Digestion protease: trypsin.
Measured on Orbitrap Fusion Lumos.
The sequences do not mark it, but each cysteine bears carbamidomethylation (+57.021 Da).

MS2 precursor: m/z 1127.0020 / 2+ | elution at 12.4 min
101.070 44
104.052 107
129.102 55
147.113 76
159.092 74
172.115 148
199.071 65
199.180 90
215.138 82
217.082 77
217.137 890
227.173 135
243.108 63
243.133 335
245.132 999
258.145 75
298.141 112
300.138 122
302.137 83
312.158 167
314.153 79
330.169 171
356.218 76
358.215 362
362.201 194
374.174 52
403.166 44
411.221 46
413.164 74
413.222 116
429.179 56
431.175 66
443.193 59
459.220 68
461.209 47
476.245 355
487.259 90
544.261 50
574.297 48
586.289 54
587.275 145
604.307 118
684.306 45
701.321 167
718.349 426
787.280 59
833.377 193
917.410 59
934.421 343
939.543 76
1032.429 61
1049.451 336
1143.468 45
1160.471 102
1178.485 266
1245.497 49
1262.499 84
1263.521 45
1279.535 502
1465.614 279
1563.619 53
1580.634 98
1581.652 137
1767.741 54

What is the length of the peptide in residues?
Residue count: 19.

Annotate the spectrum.
147.113,y1
362.201,y3
476.245,y4
604.307,y5
718.349,y6
833.377,y7
934.421,y8
1049.451,y9
1178.485,y10
1279.535,y11
1465.614,y12
1580.634,y13
245.132,b2
358.215,b3
487.259,b4
574.297,b5
129.102,y1-H2O
258.145,y2-NH3
459.220,y4-NH3
586.289,y5-H2O
587.275,y5-NH3
701.321,y6-NH3
917.410,y8-NH3
1032.429,y9-NH3
1160.471,y10-H2O
1262.499,y11-NH3
1563.619,y13-NH3
217.137,a2
199.071,internal ES-H2O
199.180,internal LL-CO
215.138,internal LE-CO
217.082,internal ES
227.173,internal LL
243.108,internal NQ
243.133,internal LE
302.137,internal SVD
356.218,internal LLE
431.175,internal ESVD
101.070,Q immonium
104.052,M immonium
159.092,W immonium

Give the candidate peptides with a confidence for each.
MLLESVDWTEDTDNQNSQK
Confidence: high